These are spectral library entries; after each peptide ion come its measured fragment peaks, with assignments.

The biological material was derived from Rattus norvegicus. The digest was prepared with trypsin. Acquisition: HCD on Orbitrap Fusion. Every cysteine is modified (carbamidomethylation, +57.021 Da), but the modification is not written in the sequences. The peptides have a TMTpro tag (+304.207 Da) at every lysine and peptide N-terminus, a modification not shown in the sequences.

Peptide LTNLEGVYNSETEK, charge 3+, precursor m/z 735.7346
120.081	5	?
136.076	71	immonium Y
169.097	5	?
173.498	38	?
173.503	14	?
175.119	13	?
183.149	6	?
202.082	13	NS internal
226.119	7	?
230.170	22	?
232.177	7	?
233.092	6	?
233.180	10	?
243.134	5	LE internal
248.194	6	?
261.087	6	?
278.113	17	YN internal
284.160	5	?
300.155	5	LEG internal
305.214	30	cleaved tag
308.193	6	?
314.098	5	?
323.225	7	?
334.688	10	?
347.135	6	YNS-H2O internal
348.257	7	?
365.145	9	YNS internal
373.740	17	?
378.714	6	?
388.288	11	?
390.303	7	a1
392.246	5	?
404.282	5	?
418.298	36	b1
419.258	7	?
429.748	6	?
432.749	6	?
438.261	10	?
441.754	7	?
442.273	8	?
451.320	100	y1
466.772	11	?
519.346	19	b2
562.352	13	y2-H2O
580.362	39	y2
583.310	6	?
615.379	5	b3-H2O
633.389	81	b3
681.410	57	y3
718.478	13	a4
746.473	37	b4
775.499	5	?
779.406	7	?
792.442	7	y4-H2O
810.453	13	y4
875.516	30	b5
879.474	5	y5-H2O
897.484	16	y5
932.537	85	b6
994.503	5	y6-NH3
1003.609	15	a7
1011.526	9	y6
1031.605	35	b7
1157.567	5	y7-NH3
Probability: 0.99

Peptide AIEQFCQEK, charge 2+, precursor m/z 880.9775
173.500	50	?
175.119	12	?
179.170	10	?
230.170	65	?
232.177	6	?
233.180	19	?
258.108	5	EQ internal
290.146	5	?
304.230	6	?
305.214	52	cleaved tag
322.242	5	?
323.225	6	?
348.256	33	a1
371.192	6	IEQ internal
376.251	100	b1
388.288	15	?
392.246	5	?
404.282	8	?
406.262	8	?
419.258	4	?
420.242	4	?
451.320	73	y1
461.340	12	a2
488.333	6	?
489.335	45	b2
516.316	4	?
562.351	5	y2-H2O
580.362	32	y2
590.383	8	a3
618.378	51	b3
635.404	10	?
674.890	5	?
676.236	5	?
690.408	5	y3-H2O
691.394	7	y3-NH3
708.420	19	y3
718.440	9	a4
746.436	48	b4
827.464	5	?
860.401	4	?
865.509	12	a5
868.451	32	y4
872.464	4	parent-NH3(2+)
893.504	21	b5
1015.519	20	y5
1025.538	7	a6
1053.536	15	b6
1070.563	5	?
1126.552	8	y6-NH3
1143.578	14	y6
1181.592	10	b7
1245.934	4	?
1272.620	14	y7
1310.634	13	b8
1328.650	6	?
1385.702	12	y8
1456.745	8	?
1531.794	5	?
1583.786	7	?
1587.797	4	?
1599.815	12	?
1600.809	19	?
1603.823	29	?
1605.828	27	?
Probability: 0.99

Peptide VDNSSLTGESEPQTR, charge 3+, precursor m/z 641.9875
136.076	26	?
158.092	6	y1-NH3
159.077	8	TG internal
173.498	15	?
175.119	24	y1
187.071	6	GE internal
215.139	5	LT internal
230.170	13	?
233.181	6	?
241.129	9	?
258.156	100	y2-H2O
274.187	14	?
284.160	6	?
288.203	20	?
290.169	5	?
305.214	17	cleaved tag
323.225	9	?
330.686	5	?
351.691	20	?
372.696	5	?
377.688	8	?
386.201	9	?
395.206	6	?
404.283	22	b1
406.262	6	?
442.273	10	?
451.319	11	?
466.241	11	?
470.734	7	?
483.267	26	y4-H2O
501.278	30	y4
519.310	33	b2
527.775	11	?
528.786	9	?
546.265	6	?
550.316	5	?
567.808	7	?
594.827	6	?
609.700	6	?
610.036	14	?
610.333	68	?
633.353	21	b3
699.341	9	y6-H2O
702.373	18	b4-H2O
711.353	6	?
717.352	12	y6
720.384	17	b4
735.395	25	?
789.406	44	b5-H2O
807.416	36	b5
828.384	7	y7-H2O
833.980	9	?
885.406	15	y8-H2O
898.460	5	?
903.416	22	y8
920.504	5	b6
927.427	17	?
986.453	16	y9-H2O
1004.463	13	y9
1026.500	7	?
1058.522	6	?
1059.525	12	?
1062.532	8	?
1064.543	10	?
Probability: 0.99

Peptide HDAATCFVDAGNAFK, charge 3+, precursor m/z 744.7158
120.081	34	immonium F
136.076	8	?
173.502	11	?
175.119	12	?
227.103	9	?
230.170	21	?
233.180	11	?
243.109	11	AGN internal
262.086	11	TC internal
274.690	9	?
279.154	40	b2(2+)
280.111	16	CF-CO internal
300.675	8	?
305.214	28	cleaved tag
308.106	10	CF internal
314.672	82	b3(2+)
350.191	77	b4(2+)
356.145	8	?
362.171	7	FVD internal
388.288	14	?
391.709	82	b5-H2O(2+)
400.223	12	?
400.715	29	b5(2+)
409.228	14	?
413.212	17	?
414.279	8	a1
418.299	7	?
426.220	80	?
429.173	8	?
435.225	34	?
442.273	19	b1
444.719	8	?
451.320	100	y1
457.727	22	?
466.732	32	?
471.708	8	?
471.725	34	b6-H2O(2+)
480.730	46	b6(2+)
488.319	23	?
494.762	8	?
508.759	24	?
540.267	17	?
548.373	28	?
554.264	15	b7(2+)
557.300	35	b2
598.388	74	y2
602.304	10	?
628.337	32	b3
661.312	21	b9(2+)
661.813	22	b9(2+) isotope
669.425	30	y3
699.374	32	b4
718.441	9	?
782.411	24	b5-H2O
783.468	11	y4
800.422	22	b5
840.490	26	y5
869.443	9	?
911.526	8	y6
960.453	11	b6
1027.556	7	?
1328.732	12	?
1332.749	11	?
1334.752	8	?
Probability: 0.99

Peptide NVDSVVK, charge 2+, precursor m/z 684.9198
173.149	4	?
173.497	8	?
173.502	19	?
175.119	22	?
185.165	10	?
230.170	47	?
232.177	7	?
233.180	11	?
246.156	12	?
248.193	6	?
262.151	17	?
272.171	4	?
305.214	28	cleaved tag
323.225	5	?
376.251	5	?
388.288	8	?
419.257	38	b1
451.320	83	y1
490.330	13	a2
508.341	4	?
518.326	12	b2
550.388	33	y2
558.789	11	?
560.373	5	?
575.799	4	?
585.323	9	?
596.810	4	?
605.815	8	?
607.326	4	?
614.822	9	?
621.396	4	?
627.831	6	?
628.326	13	?
631.855	5	?
633.352	48	b3
636.840	100	?
649.456	11	y3
675.913	4	parent-H2O(2+)
679.431	4	?
691.394	4	?
702.375	4	b4-H2O
720.384	31	b4
736.489	33	y4
791.457	11	a5
801.443	11	b5-H2O
805.438	4	?
819.453	33	b5
851.516	12	y5
862.491	4	?
918.521	36	b6
936.531	5	?
950.586	4	y6
1064.627	8	?
1139.670	6	?
1190.672	4	?
1194.684	4	?
1196.696	7	?
1207.698	13	?
1208.698	29	?
1210.705	19	?
1211.709	27	?
1212.710	39	?
1213.622	5	?
1213.715	55	?
Probability: 0.99